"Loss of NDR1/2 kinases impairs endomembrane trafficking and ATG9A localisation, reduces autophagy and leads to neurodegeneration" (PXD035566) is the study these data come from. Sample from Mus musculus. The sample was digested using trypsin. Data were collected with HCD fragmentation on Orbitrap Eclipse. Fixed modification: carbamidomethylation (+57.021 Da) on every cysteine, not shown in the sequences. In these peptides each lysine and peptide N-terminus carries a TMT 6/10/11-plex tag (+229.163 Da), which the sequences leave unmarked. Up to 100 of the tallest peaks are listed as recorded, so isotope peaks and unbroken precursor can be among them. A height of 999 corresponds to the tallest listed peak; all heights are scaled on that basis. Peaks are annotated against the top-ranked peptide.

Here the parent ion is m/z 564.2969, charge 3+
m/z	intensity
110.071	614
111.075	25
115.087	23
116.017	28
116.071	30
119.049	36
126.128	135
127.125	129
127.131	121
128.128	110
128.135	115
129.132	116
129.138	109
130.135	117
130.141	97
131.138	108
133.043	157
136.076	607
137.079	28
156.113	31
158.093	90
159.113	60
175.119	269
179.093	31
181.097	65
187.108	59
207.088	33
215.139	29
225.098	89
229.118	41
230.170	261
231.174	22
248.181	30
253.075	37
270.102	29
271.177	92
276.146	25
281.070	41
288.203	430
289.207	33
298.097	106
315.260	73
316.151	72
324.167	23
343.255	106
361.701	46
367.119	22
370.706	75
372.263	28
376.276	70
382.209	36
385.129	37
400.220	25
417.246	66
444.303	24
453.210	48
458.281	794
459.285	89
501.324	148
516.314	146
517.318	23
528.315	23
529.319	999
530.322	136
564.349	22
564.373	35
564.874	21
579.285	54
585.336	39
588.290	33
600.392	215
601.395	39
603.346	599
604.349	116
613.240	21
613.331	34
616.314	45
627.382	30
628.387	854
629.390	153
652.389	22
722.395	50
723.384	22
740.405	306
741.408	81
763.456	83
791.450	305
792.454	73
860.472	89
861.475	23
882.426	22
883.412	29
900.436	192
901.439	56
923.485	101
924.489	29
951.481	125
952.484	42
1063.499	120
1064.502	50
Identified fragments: 110.071 immonium H | 111.075 immonium H isotope | 126.128 tag reporter | 127.125 tag reporter | 127.131 tag reporter | 128.128 tag reporter | 128.135 tag reporter | 129.132 tag reporter | 129.138 tag reporter | 130.135 tag reporter | 130.141 tag reporter | 131.138 tag reporter | 133.043 immonium C(cam) | 136.076 immonium Y | 137.079 immonium Y isotope | 158.093 y1-NH3 | 159.113 internal SV-CO | 175.119 y1 | 187.108 internal SV | 207.088 internal HS-H2O | 225.098 internal HS | 229.118 internal VE | 230.170 cleaved tag | 231.174 cleaved tag isotope | 270.102 internal CH-CO | 271.177 y2-NH3 | 288.203 y2 | 289.207 y2 isotope | 298.097 internal CH | 315.260 a1 | 316.151 internal SVE | 324.167 internal HSV | 343.255 b1 | 361.701 y6-H2O++ | 367.119 internal CHS-H2O | 370.706 y6++ | 385.129 internal CHS | 400.220 y3-NH3 | 417.246 y3 | 453.210 internal HSVE | 458.281 b2 | 459.285 b2 isotope | 501.324 a3 | 516.314 y4 | 517.318 y4 isotope | 529.319 b3 | 530.322 b3 isotope | 579.285 b8-H2O++ | 585.336 y5-H2O | 588.290 b8++ | 600.392 a4 | 601.395 a4 isotope | 603.346 y5 | 604.349 y5 isotope | 628.387 b4 | 629.390 b4 isotope | 722.395 y6-H2O | 723.384 y6-NH3 | 740.405 y6 | 741.408 y6 isotope | 763.456 a5 | 791.450 b5 | 792.454 b5 isotope | 882.426 y7-H2O | 883.412 y7-NH3 | 900.436 y7 | 901.439 y7 isotope | 923.485 a6 | 924.489 a6 isotope | 951.481 b6 | 952.484 b6 isotope | 1063.499 y8 | 1064.502 y8 isotope
Plausible peptides:
1) IDAVYCHSVELR	0.99
Calculated monoisotopic mass: 1689.8711 Da
Backbone bonds with an ion: 11 of 11
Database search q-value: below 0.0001
Protein match: Neurofibromin (Nf1, Q04690)
Residues: 429-440
Taxon: Mus musculus
Measured neutral mass: 1689.869 Da